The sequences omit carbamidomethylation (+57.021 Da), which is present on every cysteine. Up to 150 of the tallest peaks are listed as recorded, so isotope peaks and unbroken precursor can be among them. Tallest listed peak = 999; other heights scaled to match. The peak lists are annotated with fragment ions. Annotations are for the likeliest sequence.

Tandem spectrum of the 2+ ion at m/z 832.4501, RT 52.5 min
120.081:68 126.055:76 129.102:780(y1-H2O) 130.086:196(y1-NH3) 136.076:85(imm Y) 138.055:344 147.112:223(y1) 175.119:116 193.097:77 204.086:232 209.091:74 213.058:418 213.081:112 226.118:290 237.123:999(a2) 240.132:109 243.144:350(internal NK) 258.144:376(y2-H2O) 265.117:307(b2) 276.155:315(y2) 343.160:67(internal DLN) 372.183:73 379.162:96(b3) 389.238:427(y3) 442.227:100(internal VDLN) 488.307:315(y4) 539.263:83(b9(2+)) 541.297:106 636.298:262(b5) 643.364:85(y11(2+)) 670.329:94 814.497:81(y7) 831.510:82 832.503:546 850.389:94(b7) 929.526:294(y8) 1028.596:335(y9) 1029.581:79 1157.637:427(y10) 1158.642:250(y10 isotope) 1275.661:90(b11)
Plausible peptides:
- TYNKEVDLNVVIEK	99%
Mods: none; Formula: C74H122N18O25; Share of listed intensity explained: 70%; Cleavages seen: 11 of 13; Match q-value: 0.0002

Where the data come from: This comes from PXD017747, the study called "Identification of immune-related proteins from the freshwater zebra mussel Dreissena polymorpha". The sample under study is from Dreissena polymorpha. The digest was prepared with trypsin. MS used: Q Exactive HF.